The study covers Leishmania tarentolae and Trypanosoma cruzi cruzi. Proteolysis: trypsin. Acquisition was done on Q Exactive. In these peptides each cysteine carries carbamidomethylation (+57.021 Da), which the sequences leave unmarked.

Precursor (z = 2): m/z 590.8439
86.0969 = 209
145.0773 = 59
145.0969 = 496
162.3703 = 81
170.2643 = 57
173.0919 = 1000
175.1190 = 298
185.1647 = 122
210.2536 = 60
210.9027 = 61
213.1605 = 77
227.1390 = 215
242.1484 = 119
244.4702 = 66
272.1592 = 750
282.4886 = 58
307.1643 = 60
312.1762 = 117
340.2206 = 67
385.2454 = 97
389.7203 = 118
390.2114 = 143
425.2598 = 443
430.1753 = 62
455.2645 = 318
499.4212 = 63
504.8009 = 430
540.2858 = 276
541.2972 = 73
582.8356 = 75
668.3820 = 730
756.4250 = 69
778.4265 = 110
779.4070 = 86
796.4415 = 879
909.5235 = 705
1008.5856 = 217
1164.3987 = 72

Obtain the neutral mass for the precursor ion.
It comes to 1179.673 Da, via (m/z − 1.00728) × 2.

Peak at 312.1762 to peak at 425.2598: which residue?
For a gap of 113.0836, the match is leucine or isoleucine (L/I), with residue mass 113.0841.

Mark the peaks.
175.1190: y1 +R; 312.1762: y2 +H; 425.2598: y3 +L; 540.2858: y4 +D; 668.3820: y5 +K; 796.4415: y6 +Q; 909.5235: y7 +I; 455.2645: y7^2; 1008.5856: y8 +V; 504.8009: y8^2; 173.0919: b2 +TA; 272.1592: b3 +V; 385.2454: b4 +I; 756.4250: b7 +QKD; 778.4265: y6-H2O; 779.4070: y6-NH3; 389.7203: y6-H2O^2; 390.2114: y6-NH3^2; 145.0969: a2; 185.1647: internal VI-CO; 213.1605: internal VI; 242.1484: internal IQ; 86.0969: imm(L/I)

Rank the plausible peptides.
TAVIQKDLHR
Estimated confidence: very strong, 99%
Could also be: none

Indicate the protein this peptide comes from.
Uncharacterized protein (C3747_22g93, A0A2V2XD18, Trypanosoma cruzi), residues 58 to 67 (shared; other genes: 2).